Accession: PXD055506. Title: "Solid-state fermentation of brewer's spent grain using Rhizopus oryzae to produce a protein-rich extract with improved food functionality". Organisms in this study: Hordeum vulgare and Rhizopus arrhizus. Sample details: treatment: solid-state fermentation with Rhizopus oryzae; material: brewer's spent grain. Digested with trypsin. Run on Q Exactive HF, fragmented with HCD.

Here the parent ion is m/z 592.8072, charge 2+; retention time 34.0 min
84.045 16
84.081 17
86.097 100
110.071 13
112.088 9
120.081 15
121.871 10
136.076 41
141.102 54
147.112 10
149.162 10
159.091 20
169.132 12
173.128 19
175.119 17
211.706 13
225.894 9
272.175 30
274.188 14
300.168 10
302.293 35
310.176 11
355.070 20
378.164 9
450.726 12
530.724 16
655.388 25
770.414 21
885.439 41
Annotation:
mz,ion
175.119,y1
272.175,y2
655.388,y6
770.414,y7
885.439,y8
300.168,b2
86.097,immonium L/I
112.088,immonium R-NH3
159.091,immonium W
Suggested sequence: LWDDGVINPR
Reliability: 0.99
PTMs: none | Formula: C53H81N15O16 | Theoretical neutral mass: 1183.5986 Da | Precursor error: +1.1 ppm | Share of listed intensity explained: 43% | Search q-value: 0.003 | Measured neutral mass: 1183.600 Da